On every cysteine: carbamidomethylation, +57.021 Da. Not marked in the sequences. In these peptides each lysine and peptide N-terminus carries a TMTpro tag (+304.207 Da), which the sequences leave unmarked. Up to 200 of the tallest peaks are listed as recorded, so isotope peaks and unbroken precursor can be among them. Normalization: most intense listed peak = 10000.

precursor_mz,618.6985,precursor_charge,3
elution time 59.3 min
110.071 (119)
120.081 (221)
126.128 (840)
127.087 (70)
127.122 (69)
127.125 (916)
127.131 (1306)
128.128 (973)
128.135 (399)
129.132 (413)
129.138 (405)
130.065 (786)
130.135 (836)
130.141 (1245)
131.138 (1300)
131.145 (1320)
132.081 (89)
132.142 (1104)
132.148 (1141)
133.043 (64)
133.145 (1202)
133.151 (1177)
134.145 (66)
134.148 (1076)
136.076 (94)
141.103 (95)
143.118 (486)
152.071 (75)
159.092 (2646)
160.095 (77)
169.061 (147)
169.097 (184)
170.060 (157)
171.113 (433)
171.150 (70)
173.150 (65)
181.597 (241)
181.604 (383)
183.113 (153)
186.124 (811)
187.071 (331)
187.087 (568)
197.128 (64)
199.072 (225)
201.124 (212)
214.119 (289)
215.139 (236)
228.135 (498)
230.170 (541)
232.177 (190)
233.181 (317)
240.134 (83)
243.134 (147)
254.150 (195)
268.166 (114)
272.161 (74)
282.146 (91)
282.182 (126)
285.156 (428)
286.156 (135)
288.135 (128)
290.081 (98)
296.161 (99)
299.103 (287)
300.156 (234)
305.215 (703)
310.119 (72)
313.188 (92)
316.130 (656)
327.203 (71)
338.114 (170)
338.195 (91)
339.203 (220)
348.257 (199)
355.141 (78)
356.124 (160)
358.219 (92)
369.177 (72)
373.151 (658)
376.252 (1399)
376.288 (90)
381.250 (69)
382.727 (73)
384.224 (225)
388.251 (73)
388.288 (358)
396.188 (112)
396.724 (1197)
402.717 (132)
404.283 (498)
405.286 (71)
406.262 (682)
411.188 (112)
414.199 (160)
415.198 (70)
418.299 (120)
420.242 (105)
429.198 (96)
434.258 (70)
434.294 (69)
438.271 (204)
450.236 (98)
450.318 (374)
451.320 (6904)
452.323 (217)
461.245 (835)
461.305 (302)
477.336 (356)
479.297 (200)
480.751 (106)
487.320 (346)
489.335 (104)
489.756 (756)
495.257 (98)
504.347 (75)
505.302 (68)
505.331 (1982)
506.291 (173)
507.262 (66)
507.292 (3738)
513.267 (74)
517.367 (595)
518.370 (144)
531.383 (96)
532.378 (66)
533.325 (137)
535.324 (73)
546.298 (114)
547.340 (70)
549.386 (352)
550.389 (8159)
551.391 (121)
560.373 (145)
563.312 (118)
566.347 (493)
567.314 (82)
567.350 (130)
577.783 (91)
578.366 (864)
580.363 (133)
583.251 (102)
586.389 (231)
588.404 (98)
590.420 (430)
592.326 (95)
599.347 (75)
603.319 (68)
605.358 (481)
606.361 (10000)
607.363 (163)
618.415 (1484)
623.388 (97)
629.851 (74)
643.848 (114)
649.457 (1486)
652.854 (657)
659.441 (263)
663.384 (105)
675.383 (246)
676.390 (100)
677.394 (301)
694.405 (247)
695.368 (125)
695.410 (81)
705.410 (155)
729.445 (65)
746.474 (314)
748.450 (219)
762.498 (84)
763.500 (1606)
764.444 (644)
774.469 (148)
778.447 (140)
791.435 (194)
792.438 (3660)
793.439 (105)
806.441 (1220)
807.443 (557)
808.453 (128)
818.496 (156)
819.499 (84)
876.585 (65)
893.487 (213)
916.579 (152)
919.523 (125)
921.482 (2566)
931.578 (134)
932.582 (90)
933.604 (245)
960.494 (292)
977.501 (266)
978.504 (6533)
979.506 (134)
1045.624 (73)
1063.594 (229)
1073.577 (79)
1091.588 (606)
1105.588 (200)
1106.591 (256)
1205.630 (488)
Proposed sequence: AMVWEGLNVVK (confidence 99%)
Modified residues: only the fixed ones | Chemical formula: C73[13C]14H142N16[15N]4O21S | Calculated mass: 1853.0730 Da | Precursor error: +0.3 ppm | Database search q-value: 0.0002 | Cleavage: one end was not made by the enzyme
Fragment annotation: y1 = 451.32, y2 = 550.39, y3 = 649.46, y4 = 763.50, y5 = 876.59, y6 = 933.60, b1 = 376.25, b2 = 507.29, b3 = 606.36, b4 = 792.44, b5 = 921.48, b6 = 978.50, b7 = 1091.59, b8 = 1205.63, y1-NH3 = 434.29, y2-H2O = 532.38, y4-NH3 = 746.47, y6-NH3 = 916.58, y7-NH3 = 1045.62, b6-H2O = 960.49, b7-H2O = 1073.58, a1 = 348.26, a2 = 479.30, a3 = 578.37, a4 = 764.44, a5 = 893.49, a7 = 1063.59, int GL-CO = 143.12, int EG-H2O = 169.06, int GL = 171.11, int NV-CO = 186.12, int EG = 187.07, int NV = 214.12, int LN = 228.14, int EGL-H2O = 282.15, int GLN = 285.16, int VW = 286.16, int WE-CO = 288.14, int EGL = 300.16, int NVV = 313.19, int WE = 316.13, int LNV = 327.20, int WEG-H2O = 355.14, int WEG = 373.15, int GLNV = 384.22, int EGLN = 414.20, int VWE = 415.20, imm W = 159.09, intact tag = 305.22, reporter ion = 126.13, reporter ion = 127.12, reporter ion = 127.13, reporter ion = 127.13, reporter ion = 128.13, reporter ion = 128.14, reporter ion = 129.13, reporter ion = 129.14, reporter ion = 130.14, reporter ion = 130.14, reporter ion = 131.14, reporter ion = 131.15, reporter ion = 132.14, reporter ion = 132.15, reporter ion = 133.15, reporter ion = 133.15, reporter ion = 134.15, reporter ion = 134.15, imm W isotope = 160.10, y1 isotope = 452.32, y2 isotope = 551.39, b3 isotope = 607.36, b4 isotope = 793.44, b6 isotope = 979.51

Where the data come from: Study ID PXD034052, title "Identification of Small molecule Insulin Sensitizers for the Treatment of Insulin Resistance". Origin (species): Mus musculus. Experimental condition: multiplex: pooled TMTpro-16plex channels of mixed experimental conditions. Digested with trypsin. Acquisition: HCD on Orbitrap Eclipse.